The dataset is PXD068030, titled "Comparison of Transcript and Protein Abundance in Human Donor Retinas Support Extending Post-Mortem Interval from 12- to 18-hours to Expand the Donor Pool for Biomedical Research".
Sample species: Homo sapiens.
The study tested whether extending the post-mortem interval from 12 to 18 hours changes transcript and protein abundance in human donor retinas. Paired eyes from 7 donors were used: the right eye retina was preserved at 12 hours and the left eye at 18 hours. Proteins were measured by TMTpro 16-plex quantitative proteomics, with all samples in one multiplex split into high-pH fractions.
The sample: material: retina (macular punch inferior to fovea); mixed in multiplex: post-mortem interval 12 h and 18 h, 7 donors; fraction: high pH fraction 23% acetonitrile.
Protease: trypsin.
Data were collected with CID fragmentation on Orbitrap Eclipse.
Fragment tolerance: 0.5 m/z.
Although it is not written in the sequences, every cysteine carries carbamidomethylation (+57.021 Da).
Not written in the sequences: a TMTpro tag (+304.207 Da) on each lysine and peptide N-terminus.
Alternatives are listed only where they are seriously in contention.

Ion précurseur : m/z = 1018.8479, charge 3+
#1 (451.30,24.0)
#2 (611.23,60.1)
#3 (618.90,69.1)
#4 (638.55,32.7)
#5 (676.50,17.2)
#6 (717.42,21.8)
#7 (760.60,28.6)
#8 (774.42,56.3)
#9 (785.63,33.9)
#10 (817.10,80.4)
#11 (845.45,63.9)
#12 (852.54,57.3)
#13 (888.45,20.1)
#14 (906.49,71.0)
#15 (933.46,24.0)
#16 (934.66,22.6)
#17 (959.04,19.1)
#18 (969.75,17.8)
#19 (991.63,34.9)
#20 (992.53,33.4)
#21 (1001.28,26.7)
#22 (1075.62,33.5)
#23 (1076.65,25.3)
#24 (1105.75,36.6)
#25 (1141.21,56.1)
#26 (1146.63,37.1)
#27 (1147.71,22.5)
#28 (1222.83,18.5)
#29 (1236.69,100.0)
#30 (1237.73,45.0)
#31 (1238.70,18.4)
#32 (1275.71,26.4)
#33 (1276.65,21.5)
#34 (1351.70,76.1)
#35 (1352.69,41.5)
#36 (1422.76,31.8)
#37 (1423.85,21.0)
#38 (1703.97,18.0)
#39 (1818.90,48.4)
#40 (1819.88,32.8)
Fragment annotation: y1 451.30, y2 611.23, y3 774.42, y4 845.45, y5 992.53, y7 1236.69, y7++ 618.90, y8 1351.70, y8++ 676.50, y9 1422.76, b4 717.42, b6 933.46, b8 1075.62, b9 1146.63, b10 1275.71, b10++ 638.55, b12++ 760.60, b13++ 817.10, b14 1703.97, b14++ 852.54, b15 1818.90, b18++ 1105.75, b19++ 1141.21, b20++ 1222.83, b8 isotope 1076.65, b9 isotope 1147.71, y7 isotope 1237.73, b10 isotope 1276.65, y8 isotope 1352.69, y9 isotope 1423.85, b15 isotope 1819.88
Peptide candidates:
1) EGLLSEAAAEEDIADPFFAYCK	very strong
Modified residues: only the fixed ones
Molecular formula: C125[13C]14H210N26[15N]4O44S
Precursor error: +1.0 ppm
Explained intensity: 83%
Backbone bonds with an ion: 14 of 21
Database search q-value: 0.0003
From protein: PHD finger protein 14 (PHF14, O94880)